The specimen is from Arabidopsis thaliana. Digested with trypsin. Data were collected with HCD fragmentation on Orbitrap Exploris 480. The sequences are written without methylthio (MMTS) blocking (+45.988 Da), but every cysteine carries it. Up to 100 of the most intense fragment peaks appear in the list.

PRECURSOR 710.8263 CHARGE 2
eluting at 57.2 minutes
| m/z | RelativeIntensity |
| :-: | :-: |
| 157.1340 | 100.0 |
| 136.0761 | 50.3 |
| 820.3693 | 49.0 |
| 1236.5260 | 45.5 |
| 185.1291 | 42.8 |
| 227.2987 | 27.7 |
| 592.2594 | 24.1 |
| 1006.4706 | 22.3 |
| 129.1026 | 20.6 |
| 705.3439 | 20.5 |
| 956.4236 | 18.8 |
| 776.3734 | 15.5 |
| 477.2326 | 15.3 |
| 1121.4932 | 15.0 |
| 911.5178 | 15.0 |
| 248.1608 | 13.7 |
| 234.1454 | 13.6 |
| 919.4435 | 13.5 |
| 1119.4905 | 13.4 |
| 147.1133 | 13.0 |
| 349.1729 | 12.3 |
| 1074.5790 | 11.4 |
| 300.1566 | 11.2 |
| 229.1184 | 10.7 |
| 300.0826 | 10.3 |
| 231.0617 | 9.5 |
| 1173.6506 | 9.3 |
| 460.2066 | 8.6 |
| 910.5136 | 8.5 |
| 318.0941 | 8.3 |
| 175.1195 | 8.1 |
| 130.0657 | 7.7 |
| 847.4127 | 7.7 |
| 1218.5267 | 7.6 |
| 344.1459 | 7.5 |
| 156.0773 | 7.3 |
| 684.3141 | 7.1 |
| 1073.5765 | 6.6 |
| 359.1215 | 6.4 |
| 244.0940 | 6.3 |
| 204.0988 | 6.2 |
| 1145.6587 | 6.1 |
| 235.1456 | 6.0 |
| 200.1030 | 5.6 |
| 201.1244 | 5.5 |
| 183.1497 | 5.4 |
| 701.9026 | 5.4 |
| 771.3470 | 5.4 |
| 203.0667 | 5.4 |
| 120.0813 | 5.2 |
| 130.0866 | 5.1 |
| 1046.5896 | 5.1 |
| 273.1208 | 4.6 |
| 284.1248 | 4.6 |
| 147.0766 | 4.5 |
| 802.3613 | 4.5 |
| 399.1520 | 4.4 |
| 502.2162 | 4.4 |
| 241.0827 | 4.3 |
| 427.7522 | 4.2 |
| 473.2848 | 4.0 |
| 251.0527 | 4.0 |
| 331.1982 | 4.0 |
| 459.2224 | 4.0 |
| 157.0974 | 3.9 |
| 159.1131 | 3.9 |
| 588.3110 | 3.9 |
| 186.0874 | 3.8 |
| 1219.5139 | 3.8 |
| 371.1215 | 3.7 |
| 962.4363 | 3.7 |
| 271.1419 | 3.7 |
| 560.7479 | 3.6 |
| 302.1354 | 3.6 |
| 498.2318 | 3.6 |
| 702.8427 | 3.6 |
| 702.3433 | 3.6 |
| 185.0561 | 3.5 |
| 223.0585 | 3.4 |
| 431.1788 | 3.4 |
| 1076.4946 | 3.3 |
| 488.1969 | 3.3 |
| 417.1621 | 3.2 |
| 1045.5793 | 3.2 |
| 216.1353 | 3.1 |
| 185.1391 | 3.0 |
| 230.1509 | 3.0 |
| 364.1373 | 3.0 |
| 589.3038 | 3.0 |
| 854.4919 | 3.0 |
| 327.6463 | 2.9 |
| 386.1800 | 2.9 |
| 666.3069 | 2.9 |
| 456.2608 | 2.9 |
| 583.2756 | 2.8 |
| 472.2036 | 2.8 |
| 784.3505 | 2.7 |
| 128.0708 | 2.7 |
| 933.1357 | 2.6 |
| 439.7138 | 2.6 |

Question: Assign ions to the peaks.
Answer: 147.1133 -> y1 +K; 234.1454 -> y2 +S; 349.1729 -> y3 +D; 477.2326 -> y4 +Q; 592.2594 -> y5 +D; 705.3439 -> y6 +I; 820.3693 -> y7 +D; 919.4435 -> y8 +V; 1006.4706 -> y9 +S; 1121.4932 -> y10 +D; 1236.5260 -> y11 +D; 185.1291 -> b2 +AL; 300.1566 -> b3 +D; 502.2162 -> b5 +DS; 129.1026 -> y1-H2O; 130.0866 -> y1-NH3; 216.1353 -> y2-H2O; 459.2224 -> y4-H2O; 460.2066 -> y4-NH3; 802.3613 -> y7-H2O; 1218.5267 -> y11-H2O; 666.3069 -> y12-H2O²⁺; 583.2756 -> b6-H2O; 157.1340 -> a2; 185.0561 -> int. DS-H2O; 201.1244 -> int. LD-CO; 203.0667 -> int. DS; 229.1184 -> int. LD; 231.0617 -> int. DD; 244.0940 -> int. DQ; 284.1248 -> int. DSV-H2O; 300.0826 -> int. DDS-H2O; 302.1354 -> int. DSV; 318.0941 -> int. DDS; 344.1459 -> int. LDD; 359.1215 -> int. DQD; 417.1621 -> int. DDSV; 431.1788 -> int. LDDS; 472.2036 -> int. DIDQ

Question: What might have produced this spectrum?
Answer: ALDDSVDIDQDSK
Posterior probability: 99%